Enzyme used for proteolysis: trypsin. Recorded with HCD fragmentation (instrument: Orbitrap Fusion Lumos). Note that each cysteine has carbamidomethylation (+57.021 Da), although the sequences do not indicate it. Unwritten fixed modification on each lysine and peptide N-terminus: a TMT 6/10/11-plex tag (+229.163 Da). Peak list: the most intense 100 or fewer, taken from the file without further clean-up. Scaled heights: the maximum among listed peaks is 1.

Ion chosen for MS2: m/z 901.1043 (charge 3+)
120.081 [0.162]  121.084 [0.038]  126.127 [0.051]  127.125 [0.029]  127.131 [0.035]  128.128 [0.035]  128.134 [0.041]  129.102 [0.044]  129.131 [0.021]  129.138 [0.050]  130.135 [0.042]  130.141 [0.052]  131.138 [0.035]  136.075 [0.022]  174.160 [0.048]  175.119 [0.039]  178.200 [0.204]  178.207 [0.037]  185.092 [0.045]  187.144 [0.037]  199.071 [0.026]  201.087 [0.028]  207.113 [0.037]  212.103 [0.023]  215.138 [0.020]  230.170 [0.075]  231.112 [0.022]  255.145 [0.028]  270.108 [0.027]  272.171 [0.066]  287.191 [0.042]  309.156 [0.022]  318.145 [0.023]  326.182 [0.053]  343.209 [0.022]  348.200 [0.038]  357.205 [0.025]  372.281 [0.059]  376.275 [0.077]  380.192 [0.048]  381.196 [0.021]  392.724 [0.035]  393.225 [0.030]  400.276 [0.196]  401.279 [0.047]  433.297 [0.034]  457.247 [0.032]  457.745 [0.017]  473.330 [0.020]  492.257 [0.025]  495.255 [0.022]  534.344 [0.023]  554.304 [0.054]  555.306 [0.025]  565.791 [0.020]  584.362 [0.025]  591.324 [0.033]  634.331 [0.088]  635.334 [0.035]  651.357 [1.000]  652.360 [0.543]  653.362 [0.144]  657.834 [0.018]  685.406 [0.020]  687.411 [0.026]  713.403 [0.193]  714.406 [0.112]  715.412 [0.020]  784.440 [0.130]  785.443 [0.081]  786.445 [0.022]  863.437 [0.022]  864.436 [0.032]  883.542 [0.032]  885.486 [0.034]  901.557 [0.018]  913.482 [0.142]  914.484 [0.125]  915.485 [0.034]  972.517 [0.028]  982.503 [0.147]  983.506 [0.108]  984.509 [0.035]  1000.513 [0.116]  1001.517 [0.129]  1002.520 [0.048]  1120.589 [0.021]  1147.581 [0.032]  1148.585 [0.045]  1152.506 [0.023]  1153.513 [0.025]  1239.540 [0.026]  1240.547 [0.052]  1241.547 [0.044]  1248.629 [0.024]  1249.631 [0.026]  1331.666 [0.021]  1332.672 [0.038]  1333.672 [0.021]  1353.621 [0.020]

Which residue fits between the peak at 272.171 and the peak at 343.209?
The step is 71.038; alanine (A) has residue mass 71.037 and matches it.

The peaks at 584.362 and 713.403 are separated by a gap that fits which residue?
Gap of 129.041 observed, consistent with residue mass 129.043 for glutamate (E).

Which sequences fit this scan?
GIPSEAESFTTLSCEPDPPNAPR [0.99]

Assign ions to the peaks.
  175.119 y1 +R
  272.171 y2 +P
  343.209 y3 +A
  457.247 y4 +N
  554.304 y5 +P
  651.357 y6 +P
  326.182 y6^2
  863.437 y8 +PD
  1152.506 y10 +CE
  1239.540 y11 +S
  287.191 b1 +G
  400.276 b2 +I
  584.362 b4 +PS
  713.403 b5 +E
  784.440 b6 +A
  913.482 b7 +E
  1000.513 b8 +S
  1147.581 b9 +F
  1248.629 b10 +T
  255.145 y2-NH3
  634.331 y6-NH3
  982.503 b8-H2O
  1331.666 b11-H2O
  372.281 a2
  685.406 a5
  885.486 a7
  972.517 a8
  185.092 int(PS)
  187.144 int(TL-CO)
  201.087 int(EA)
  212.103 int(PN)
  215.138 int(TL)
  309.156 int(PPN)
  380.192 int(PPNA)
  120.081 imm F
  230.170 whole tag
  126.127 reporter ion
  127.125 reporter ion
  127.131 reporter ion
  128.128 reporter ion
  128.134 reporter ion
  129.131 reporter ion
  129.138 reporter ion
  130.135 reporter ion
  130.141 reporter ion
  131.138 reporter ion
  121.084 imm F+i
  381.196 int(PPNA)+i
  401.279 b2+i
  555.306 y5+i
  635.334 y6-NH3+i
  652.360 y6+i
  653.362 y6+2i
  714.406 b5+i
  715.412 b5+2i
  785.443 b6+i
  786.445 b6+2i
  914.484 b7+i
  915.485 b7+2i
  983.506 b8-H2O+i
  984.509 b8-H2O+2i
  1001.517 b8+i
  1002.520 b8+2i
  1148.585 b9+i
  1153.513 y10+i
  1249.631 b10+i

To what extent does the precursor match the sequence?
The error is +0.2 ppm, given a calculated m/z of 901.1041.